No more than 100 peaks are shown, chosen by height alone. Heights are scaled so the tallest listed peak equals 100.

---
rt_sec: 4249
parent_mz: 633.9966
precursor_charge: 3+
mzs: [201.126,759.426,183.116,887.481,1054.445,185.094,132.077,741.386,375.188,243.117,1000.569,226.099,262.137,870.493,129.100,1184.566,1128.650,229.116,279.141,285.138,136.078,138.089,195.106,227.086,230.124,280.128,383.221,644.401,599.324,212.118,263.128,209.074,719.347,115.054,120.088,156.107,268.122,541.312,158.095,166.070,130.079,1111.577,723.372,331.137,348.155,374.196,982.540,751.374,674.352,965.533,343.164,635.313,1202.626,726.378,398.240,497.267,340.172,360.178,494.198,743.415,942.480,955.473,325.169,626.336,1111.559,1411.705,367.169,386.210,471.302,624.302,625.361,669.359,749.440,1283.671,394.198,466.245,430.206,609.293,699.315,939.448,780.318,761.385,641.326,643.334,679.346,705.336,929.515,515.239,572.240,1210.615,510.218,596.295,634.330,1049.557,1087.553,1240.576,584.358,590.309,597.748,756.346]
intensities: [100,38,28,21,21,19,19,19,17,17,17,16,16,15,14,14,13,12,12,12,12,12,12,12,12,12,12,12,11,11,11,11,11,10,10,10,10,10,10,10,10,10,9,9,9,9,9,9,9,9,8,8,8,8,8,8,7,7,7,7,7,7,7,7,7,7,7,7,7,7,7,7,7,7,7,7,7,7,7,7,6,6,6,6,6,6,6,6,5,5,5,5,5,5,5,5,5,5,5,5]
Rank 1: DLNQVSDQIQDRLLDK, probability 0.99
PTMs: none
Theoretical neutral mass: 1898.9698 Da
Precursor error: -0.9 ppm
Precursor neutral mass: 1898.968 Da
Order taken from the database: D1-L2, Q4-Q8, R12-L14, D15-K16
Interpreted peaks: 262.137 y2, 644.401 y5, 759.426 y6, 887.481 y7, 1000.569 y8, 229.116 b2, 343.164 b3, 129.100 y1-H2O, 982.540 y8-H2O, 201.126 a2

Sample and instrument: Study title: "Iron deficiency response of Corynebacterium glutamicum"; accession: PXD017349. Sample origin: Corynebacterium glutamicum ATCC 13032. The sample: strain: ATCC 13032; genotype: wild type; material: cells; medium: glucose minimal medium; time: late exponential phase; treatment: regular iron; dose: 36 µM iron. The protein sample was treated with trypsin for digestion. The mass spectrometer was TripleTOF 6600.